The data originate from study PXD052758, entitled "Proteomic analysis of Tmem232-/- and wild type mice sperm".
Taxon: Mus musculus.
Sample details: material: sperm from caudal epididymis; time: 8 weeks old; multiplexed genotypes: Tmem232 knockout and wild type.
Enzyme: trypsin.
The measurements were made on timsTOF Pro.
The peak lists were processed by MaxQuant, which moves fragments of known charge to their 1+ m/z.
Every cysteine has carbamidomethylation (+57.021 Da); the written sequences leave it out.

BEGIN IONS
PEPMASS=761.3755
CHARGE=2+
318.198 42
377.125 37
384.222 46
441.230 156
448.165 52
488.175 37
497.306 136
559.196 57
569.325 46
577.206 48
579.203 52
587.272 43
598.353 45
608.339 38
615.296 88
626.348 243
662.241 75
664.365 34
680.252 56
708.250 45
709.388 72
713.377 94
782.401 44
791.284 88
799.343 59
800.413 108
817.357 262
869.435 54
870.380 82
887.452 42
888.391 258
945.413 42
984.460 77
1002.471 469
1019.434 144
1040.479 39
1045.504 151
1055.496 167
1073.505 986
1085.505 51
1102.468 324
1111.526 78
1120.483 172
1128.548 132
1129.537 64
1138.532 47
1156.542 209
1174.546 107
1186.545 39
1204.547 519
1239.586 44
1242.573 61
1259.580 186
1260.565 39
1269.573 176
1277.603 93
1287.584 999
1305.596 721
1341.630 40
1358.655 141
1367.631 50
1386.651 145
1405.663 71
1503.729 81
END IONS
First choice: GKPTLESSSDAMTVV 99%
PTMs: none
Chemical formula: C63H108N16O25S
Bonds covered: 11 of 14
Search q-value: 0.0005
Protein: CUB and zona pellucida-like domain-containing protein 1 (Cuzd1, P70412)
Organism: Mus musculus
Observed mass: 1520.736 Da
Peak assignments: 318.198 = y3 +TVV; 1138.532 = y11; 1239.586 = y12 +T; 384.222 = b4; 497.306 = b5 +L; 626.348 = b6 +E; 713.377 = b7 +S; 800.413 = b8 +S; 887.452 = b9 +S; 1002.471 = b10 +D; 1073.505 = b11 +A; 1204.547 = b12 +M; 1305.596 = b13 +T; 608.339 = b6-H2O; 782.401 = b8-H2O; 869.435 = b9-H2O; 984.460 = b10-H2O; 1055.496 = b11-H2O; 1186.545 = b12-H2O; 1287.584 = b13-H2O; 1386.651 = b14-H2O; 598.353 = a6; 1277.603 = a13; 441.230 = internal PTLE; 615.296 = internal PTLESS